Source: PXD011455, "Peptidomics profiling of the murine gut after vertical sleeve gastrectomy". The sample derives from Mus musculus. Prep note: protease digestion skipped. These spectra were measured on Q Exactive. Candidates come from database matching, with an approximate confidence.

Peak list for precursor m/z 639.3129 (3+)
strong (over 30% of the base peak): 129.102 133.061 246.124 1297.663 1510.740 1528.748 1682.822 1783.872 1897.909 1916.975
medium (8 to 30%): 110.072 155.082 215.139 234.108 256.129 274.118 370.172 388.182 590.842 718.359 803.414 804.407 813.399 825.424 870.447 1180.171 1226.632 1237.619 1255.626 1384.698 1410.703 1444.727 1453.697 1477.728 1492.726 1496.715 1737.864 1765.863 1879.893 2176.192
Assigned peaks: 1528.748 is b14 | 133.061 is y1 | 1510.740 is b14-H2O | 1682.822 is b16 | 246.124 is a2 | 1783.872 is b17 | 1297.663 is b11 | 274.118 is b2 | 388.182 is y4 | 1226.632 is b10 | 1496.715 is y15-H2O | 234.108 is y2 | 370.172 is y4-H2O | 1765.863 is b17-H2O | 256.129 is internal-PGT | 155.082 is internal-GP | 1384.698 is b12 | 813.399 is b15^2+
Proposed sequence: SWKPRSQLQDASSGPGTN - firm, 99%
Molecular formula: C80H126N26O29 | Monoisotopic mass: 1914.9184 Da | Precursor mass error: -0.8 ppm | Explained intensity: 50% | Bond coverage: 8 of 17 | Species: Mus musculus | Stretches of unproven order: S1-W2, K3-D10, S13-G14